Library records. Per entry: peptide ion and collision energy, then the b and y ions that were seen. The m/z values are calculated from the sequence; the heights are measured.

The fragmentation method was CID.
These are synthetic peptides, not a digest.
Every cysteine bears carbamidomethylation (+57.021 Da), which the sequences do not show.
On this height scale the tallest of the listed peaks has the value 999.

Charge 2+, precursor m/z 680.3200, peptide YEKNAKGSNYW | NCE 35
205.097	50 [y1]
293.113	200 [b2]
368.160	160 [y2]
421.208	80 [b3]
439.722	10 [b8++]
482.203	30 [y3]
496.743	40 [b9++]
534.267	999 [y9++]
535.251	400 [b4]
569.235	490 [y4]
578.275	869 [b10++]
598.788	100 [y10++]
606.288	300 [b5]
626.257	110 [y5]
734.383	370 [b6]
754.352	270 [y6]
791.405	70 [b7]
825.389	280 [y7]
878.437	110 [b8]
939.432	649 [y8]
992.480	250 [b9]
1067.527	260 [y9]
1155.543	200 [b10]

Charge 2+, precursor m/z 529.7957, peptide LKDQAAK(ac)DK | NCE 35
242.186	140 [b2]
243.140	20 [b4++]
262.140	40 [y2]
357.213	120 [b3]
409.206	10 [y7++]
432.245	100 [y3]
456.743	20 [b8++]
473.254	390 [y8++]
485.272	60 [b4]
503.282	200 [y4]
556.309	50 [b5]
574.320	130 [y5]
627.346	50 [b6]
702.378	210 [y6]
797.452	70 [b7]
817.405	999 [y7]
912.479	120 [b8]
945.500	10 [y8]

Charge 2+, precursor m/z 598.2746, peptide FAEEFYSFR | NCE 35
175.119	20 [y1]
219.113	350 [b2]
322.187	160 [y2]
348.155	200 [b3]
360.179	60 [y5++]
409.219	679 [y3]
477.198	370 [b4]
489.222	100 [y7++]
524.740	30 [y8++]
572.283	929 [y4]
624.266	240 [b5]
719.351	899 [y5]
787.330	230 [b6]
848.394	669 [y6]
874.362	70 [b7]
977.436	999 [y7]
1021.430	30 [b8]
1048.473	120 [y8]

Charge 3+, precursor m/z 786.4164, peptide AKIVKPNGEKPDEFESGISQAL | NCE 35
313.223	42 [b3]
412.292	42 [b4]
418.230	42 [y4]
469.277	21 [b9++]
533.324	42 [b10++]
540.387	42 [b5]
637.440	21 [b6]
639.364	83 [b12++]
675.367	42 [y7]
703.886	83 [b13++]
710.851	42 [y13++]
775.373	21 [y14++]
777.420	167 [b14++]
841.941	229 [b15++]
885.457	104 [b16++]
909.431	42 [y17++]
913.968	104 [b17++]
937.547	21 [b9]
970.510	999 [b18++]
973.479	42 [y18++]
1014.026	354 [b19++]
1023.013	125 [y19++]
1078.055	750 [b20++]
1079.555	312 [y20++]
1080.521	250 [y10]
1113.574	271 [b21++]
1292.600	21 [y12]

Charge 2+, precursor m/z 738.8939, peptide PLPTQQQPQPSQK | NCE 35
459.256	170 [y4]
534.775	10 [y9++]
585.299	10 [y10++]
633.826	999 [y11++]
665.362	40 [b6]
684.367	190 [y6]
690.367	40 [y12++]
793.420	80 [b7]
812.426	20 [y7]
940.485	40 [y8]
1018.532	110 [b9]
1068.543	20 [y9]
1169.591	10 [y10]
1266.644	80 [y11]
1330.675	20 [b12]

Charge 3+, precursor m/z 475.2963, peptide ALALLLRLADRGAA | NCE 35
185.128	100 [b2]
256.166	50 [b3]
369.250	50 [b4]
374.215	20 [y4]
376.263	130 [b7++]
415.236	40 [y8++]
432.805	30 [b8++]
482.334	20 [b5]
489.242	50 [y5]
528.320	170 [y10++]
560.279	40 [y6]
584.862	140 [y11++]
595.418	10 [b6]
620.380	999 [y12++]
667.917	40 [b13++]
673.363	70 [y7]
676.922	20 [y13++]
751.519	20 [b7]

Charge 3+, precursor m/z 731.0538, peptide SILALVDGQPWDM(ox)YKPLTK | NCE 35
314.207	110 [b3]
385.245	120 [b4]
458.297	40 [y4]
498.329	140 [b5]
506.263	30 [y8++]
597.397	110 [b6]
599.302	20 [y9++]
711.858	50 [y11++]
712.424	220 [b7]
740.369	140 [y12++]
769.445	30 [b8]
797.882	709 [y13++]
847.416	999 [y14++]
896.491	20 [y7]
897.504	90 [b9]
903.958	609 [y15++]
939.477	500 [y16++]
994.557	10 [b10]
996.019	529 [y17++]
1295.663	10 [b12]

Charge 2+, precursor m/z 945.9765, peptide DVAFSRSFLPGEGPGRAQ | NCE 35
528.289	10 [y5]
585.310	250 [y6]
676.341	30 [b6]
686.360	10 [y13++]
729.876	10 [y14++]
730.862	10 [b14++]
763.373	20 [b7]
771.374	20 [y8]
837.423	150 [b16++]
838.929	40 [y16++]
868.427	240 [y9]
872.942	130 [b17++]
888.463	999 [y17++]
910.442	40 [b8]
981.511	40 [y10]
1023.526	160 [b9]
1128.580	40 [y11]
1177.600	20 [b11]
1215.612	80 [y12]
1306.643	240 [b12]
1363.664	20 [b13]